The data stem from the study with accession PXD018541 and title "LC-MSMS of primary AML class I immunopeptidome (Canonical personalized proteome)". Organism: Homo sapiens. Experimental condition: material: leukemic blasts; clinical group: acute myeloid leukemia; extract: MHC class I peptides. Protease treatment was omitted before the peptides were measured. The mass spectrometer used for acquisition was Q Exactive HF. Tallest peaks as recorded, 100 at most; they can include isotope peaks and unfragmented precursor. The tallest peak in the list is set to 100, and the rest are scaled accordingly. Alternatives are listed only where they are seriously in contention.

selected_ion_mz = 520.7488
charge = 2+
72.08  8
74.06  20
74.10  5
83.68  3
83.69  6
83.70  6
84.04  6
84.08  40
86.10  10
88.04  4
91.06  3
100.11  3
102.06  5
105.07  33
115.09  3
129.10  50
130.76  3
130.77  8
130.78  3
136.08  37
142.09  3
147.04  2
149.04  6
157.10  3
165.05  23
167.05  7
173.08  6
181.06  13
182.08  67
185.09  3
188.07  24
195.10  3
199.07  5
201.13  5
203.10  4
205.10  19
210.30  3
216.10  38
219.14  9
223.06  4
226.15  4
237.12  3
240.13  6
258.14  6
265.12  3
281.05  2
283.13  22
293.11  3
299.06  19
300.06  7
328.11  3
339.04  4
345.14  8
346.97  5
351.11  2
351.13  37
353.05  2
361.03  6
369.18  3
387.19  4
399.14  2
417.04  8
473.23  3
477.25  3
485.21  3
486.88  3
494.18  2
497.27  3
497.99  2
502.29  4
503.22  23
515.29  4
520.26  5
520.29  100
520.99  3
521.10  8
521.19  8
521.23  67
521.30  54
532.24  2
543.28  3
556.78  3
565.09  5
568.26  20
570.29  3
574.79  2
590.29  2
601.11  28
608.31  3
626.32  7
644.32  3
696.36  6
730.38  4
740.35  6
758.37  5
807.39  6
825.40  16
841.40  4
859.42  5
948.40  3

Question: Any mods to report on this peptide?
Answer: No, none to report.

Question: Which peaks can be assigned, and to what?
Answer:
182.08 → y1 +Y
283.13 → y2 +T
568.26 → y5 +PST
696.36 → y6 +K
825.40 → y7 +E
216.10 → b2 +SQ
345.14 → b3 +E
473.23 → b4 +K
237.12 → b4++
570.29 → b5 +P
758.37 → b7 +ST
859.42 → b8 +T
265.12 → y2-H2O
807.39 → y7-H2O
199.07 → b2-NH3
328.11 → b3-NH3
740.35 → b7-H2O
841.40 → b8-H2O
387.19 → internal-PSTT
74.06 → imm(T)
84.04 → imm(E-H2O)
84.08 → imm(K-NH3)
102.06 → imm(E)
136.08 → imm(Y)

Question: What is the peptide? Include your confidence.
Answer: {"SQEKPSTTY": 0.99}

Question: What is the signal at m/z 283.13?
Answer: That's y2 at m/z 283.13, in other words the last 2 residues (TY), charge 1+.

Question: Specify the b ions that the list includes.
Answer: b2, b3, b4, b5, b7 and b8.

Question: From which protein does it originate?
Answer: Histone-lysine N-methyltransferase SETD2 (SETD2, Q9BYW2), residues 1263 to 1271.